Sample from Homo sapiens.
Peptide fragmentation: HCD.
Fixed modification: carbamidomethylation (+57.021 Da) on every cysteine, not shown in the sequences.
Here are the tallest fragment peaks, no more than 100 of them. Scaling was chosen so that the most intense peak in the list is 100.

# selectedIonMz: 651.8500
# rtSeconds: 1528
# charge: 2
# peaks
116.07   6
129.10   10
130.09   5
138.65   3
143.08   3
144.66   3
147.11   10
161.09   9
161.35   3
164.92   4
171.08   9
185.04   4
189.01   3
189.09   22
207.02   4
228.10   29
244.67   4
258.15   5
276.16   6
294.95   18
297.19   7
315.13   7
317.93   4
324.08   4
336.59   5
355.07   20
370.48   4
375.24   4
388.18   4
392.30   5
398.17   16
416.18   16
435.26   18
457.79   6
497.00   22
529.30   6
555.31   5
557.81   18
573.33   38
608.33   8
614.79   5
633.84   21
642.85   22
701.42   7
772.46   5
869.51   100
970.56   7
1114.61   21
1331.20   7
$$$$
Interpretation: STGSTPAKPTVEK
Confidence: very strong, 99%
Alternatives: -
Monoisotopic mass: 1301.6827 Da
Precursor error: +2.1 ppm
Explained intensity: 68%
Bonds covered: 10 of 12
Protein: m7GpppN-mRNA hydrolase (DCP2, Q8IU60)
Protein positions: 255-267
Stretches of unproven order: P9-V11
Assignments: 129.10: y1-H2O; 130.09: y1-NH3; 147.11: y1; 161.09: a2; 171.08: b2-H2O; 189.09: b2; 228.10: b3-H2O; 258.15: y2-H2O; 276.16: y2; 297.19: int(PAK); 315.13: b4-H2O; 416.18: b5-H2O; 435.26: y8++; 529.30: y10++; 555.31: y5-H2O; 557.81: y11++; 573.33: y5; 608.33: y12++; 642.85: parent-H2O++; 701.42: y6; 772.46: y7; 869.51: y8; 970.56: y9; 1114.61: y11